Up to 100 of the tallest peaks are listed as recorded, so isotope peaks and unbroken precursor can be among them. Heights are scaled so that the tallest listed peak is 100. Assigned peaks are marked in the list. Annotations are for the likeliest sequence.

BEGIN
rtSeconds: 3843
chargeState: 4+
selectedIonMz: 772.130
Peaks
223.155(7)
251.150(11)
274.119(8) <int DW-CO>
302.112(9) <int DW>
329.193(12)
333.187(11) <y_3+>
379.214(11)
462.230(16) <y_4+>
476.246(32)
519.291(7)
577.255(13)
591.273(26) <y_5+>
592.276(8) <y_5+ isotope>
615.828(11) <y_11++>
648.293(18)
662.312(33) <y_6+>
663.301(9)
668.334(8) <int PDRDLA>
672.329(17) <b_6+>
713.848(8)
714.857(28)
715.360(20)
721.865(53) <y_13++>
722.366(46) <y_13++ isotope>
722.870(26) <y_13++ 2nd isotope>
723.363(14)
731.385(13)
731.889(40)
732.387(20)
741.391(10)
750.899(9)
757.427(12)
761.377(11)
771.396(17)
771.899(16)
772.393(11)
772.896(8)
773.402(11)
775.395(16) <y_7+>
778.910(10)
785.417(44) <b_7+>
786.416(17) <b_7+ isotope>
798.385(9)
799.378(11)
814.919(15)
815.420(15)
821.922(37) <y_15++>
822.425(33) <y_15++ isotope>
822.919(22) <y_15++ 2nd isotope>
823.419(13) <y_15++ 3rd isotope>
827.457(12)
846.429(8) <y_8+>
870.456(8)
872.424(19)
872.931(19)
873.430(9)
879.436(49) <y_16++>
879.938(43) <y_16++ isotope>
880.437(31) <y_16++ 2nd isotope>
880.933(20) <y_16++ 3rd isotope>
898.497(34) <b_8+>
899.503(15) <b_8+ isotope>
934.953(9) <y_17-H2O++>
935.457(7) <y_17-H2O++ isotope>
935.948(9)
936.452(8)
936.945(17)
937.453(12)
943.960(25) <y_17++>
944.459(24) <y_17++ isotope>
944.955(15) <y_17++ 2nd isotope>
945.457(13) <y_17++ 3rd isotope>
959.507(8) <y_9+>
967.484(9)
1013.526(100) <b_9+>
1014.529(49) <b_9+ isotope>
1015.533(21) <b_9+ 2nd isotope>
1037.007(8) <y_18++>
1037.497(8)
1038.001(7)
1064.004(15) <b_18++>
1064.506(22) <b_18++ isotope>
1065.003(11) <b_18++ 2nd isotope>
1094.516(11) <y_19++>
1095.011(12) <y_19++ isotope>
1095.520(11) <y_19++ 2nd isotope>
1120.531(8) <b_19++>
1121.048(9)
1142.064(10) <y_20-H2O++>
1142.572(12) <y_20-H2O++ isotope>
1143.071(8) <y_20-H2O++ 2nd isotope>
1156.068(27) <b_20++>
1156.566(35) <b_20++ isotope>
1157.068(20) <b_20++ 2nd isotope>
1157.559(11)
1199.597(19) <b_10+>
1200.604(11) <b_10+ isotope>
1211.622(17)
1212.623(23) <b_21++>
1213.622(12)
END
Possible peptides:
1) GELRDTILDWEDSLPDRDLALAD[Methyl]EASR [0.50]
2) GELRDTILDWEDSLPDRDLALADE[Methyl]ASR [0.40]
Protein match: NAD-dependent protein deacylase sirtuin-6 (SIRT6, Q8N6T7)
Position in protein: 179-205
Neutral mass: 3084.491 Da

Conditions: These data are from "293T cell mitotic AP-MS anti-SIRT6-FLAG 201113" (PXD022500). The sample was taken from Homo sapiens. Sample details: strain: HEK293T; material: cells; treatment: paclitaxel (mitotic arrest); time: mitosis; medium: DMEM with 10% fetal bovine serum; extract: anti-FLAG immunoprecipitation, in-gel digest. Peptides were produced with trypsin as the protease. Spectra from Q Exactive HF, fragmentation method HCD.